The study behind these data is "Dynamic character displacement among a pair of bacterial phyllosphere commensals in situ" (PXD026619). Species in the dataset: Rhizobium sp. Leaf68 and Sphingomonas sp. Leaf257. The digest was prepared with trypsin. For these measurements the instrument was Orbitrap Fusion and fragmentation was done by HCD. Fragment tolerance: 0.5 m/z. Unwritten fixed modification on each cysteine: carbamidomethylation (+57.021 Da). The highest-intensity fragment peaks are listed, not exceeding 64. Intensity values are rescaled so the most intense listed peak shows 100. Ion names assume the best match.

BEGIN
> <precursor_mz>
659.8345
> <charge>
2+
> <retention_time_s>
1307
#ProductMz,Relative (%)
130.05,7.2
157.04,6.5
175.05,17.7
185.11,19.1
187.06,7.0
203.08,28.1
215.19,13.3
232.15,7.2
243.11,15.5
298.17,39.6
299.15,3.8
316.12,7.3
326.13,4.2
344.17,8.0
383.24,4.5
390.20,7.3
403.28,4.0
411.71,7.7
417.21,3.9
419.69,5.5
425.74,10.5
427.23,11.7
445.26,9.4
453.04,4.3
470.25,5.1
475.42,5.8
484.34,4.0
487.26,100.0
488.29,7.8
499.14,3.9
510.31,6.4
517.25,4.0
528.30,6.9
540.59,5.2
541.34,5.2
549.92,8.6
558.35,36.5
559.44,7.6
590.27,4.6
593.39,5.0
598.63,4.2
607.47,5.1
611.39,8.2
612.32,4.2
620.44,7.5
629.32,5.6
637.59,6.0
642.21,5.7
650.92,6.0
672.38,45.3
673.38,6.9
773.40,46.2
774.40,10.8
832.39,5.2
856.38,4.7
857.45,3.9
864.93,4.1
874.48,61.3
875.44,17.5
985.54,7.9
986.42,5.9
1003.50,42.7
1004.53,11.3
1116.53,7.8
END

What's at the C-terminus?
R, arginine.

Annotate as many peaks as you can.
232.15,y2 +GR
390.20,y4 +GT
487.26,y5 +P
558.35,y6 +A
672.38,y7 +N
773.40,y8 +T
874.48,y9 +T
1003.50,y10 +E
203.08,b2 +TT
445.26,b4 +IE
832.39,b8
157.04,y1-H2O
215.19,y2-NH3
470.25,y5-NH3
541.34,y6-NH3
856.38,y9-H2O
985.54,y10-H2O
549.92,y11-H2O++
185.11,b2-H2O
298.17,b3-H2O
427.23,b4-H2O
528.30,b5-H2O
629.32,b6-H2O
417.21,a4
175.05,y1 or a2
650.92,precursor-H2O++
488.29,y5 13C
559.44,y6 13C
673.38,y7 13C
774.40,y8 13C
875.44,y9 13C
1004.53,y10 13C

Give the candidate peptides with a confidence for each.
TTIETTNAPGTGR (confident)